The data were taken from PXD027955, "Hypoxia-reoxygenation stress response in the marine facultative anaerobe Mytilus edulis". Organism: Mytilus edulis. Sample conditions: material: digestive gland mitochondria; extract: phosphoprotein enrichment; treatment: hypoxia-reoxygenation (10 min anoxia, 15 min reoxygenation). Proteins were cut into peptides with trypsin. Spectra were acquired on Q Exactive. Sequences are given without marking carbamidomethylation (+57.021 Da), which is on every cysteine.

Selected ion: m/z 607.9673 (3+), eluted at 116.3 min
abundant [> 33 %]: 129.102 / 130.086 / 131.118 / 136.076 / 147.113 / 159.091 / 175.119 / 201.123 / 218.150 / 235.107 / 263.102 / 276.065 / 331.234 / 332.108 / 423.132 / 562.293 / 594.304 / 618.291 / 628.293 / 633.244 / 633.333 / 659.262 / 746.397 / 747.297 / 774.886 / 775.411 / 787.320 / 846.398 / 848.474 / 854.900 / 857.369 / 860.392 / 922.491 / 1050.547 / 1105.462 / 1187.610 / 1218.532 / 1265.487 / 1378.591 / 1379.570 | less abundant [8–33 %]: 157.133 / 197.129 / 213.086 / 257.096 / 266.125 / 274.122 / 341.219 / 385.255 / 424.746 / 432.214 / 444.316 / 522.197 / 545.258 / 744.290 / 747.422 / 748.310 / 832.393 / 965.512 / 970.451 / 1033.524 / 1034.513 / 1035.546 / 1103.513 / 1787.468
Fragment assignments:
y1 +K: 147.113
y2 +A: 218.150
y3 +I: 331.234
y4 +I: 444.316
y7 +SED: 775.411
y8 +F: 922.491
y9 +Q: 1050.547
y10 +H: 1187.610
y10^2+: 594.304
y13^2+ +DFV: 774.886
y14^2+ +C: 854.900
b2 +LC: 274.122
b11: 1378.591
y1-H2O: 129.102
y1-NH3: 130.086
y2-NH3: 201.123
y9-NH3: 1033.524
y14-NH3^2+: 846.398
int(SED): 332.108
int(CDF): 423.132
Sequences that fit:
#1 LCDFVHQFSEDIIAK 0.99
Modifications: only the fixed ones | Precursor error: +1.8 ppm | Bonds covered: 10 of 14 | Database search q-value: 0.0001 | Precursor neutral mass: 1820.880 Da | Residues the ladder does not order: D3-V5, S9-D11